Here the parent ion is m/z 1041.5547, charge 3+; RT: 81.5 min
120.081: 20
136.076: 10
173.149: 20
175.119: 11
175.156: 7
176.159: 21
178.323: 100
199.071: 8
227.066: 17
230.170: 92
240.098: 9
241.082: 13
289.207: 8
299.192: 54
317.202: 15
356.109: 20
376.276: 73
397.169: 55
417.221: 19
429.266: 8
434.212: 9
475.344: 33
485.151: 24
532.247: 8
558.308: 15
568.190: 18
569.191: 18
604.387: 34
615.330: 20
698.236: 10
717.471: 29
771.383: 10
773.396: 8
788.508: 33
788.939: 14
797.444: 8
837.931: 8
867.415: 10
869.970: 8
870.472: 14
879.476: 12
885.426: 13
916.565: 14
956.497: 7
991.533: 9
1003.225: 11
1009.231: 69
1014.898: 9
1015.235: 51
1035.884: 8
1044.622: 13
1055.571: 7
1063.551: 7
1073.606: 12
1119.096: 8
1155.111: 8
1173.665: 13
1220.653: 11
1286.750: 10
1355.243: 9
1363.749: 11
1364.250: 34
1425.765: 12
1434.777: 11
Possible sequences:
1. [TMT6plex]-S[Phospho]PTGPLDRDALLQYLEQQALEVK[TMT6plex] (95%)
Modified residues: a TMT 6/10/11-plex tag on the N-terminus, phosphorylation on S1 and a TMT 6/10/11-plex tag on K23; Calculated mass: 3121.6466 Da; Error: -1.4 ppm; Backbone bonds with an ion: 12 of 22; Species: Mus musculus; Observed mass: 3121.642 Da; Order taken from the database: P2-D7, R8-L12, Q13-Y14
Fragment ions: 230.170 is tag ion; 376.276 is y1; 397.169 is b1; 1364.250 is y22++ isotope; 604.387 is y3; 788.508 is y5; 475.344 is y2; 717.471 is y4; 870.472 is b14-H3PO4++ isotope; 916.565 is y6; 1173.665 is y8; 1044.622 is y7; 1073.606 is y16++; 879.476 is b7-H3PO4; 1363.749 is y22++; 1286.750 is y9; 136.076 is imm. Y; 1355.243 is y22-NH3++; 1035.884 is precursor-NH3+++; 773.396 is b12++; 869.970 is b14-H3PO4++; 1119.096 is b18-H3PO4++

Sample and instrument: organism=Mus musculus. Sample conditions: strain: C57BL/6J; material: quadriceps muscle; extract: TiO2 phosphopeptide enrichment (acetyl-lysine flow-through); sex: female; mixed groups: young, aged, aged + Corylin, pooled reference. Proteolysis was carried out with trypsin. MS instrument: Orbitrap Fusion Lumos.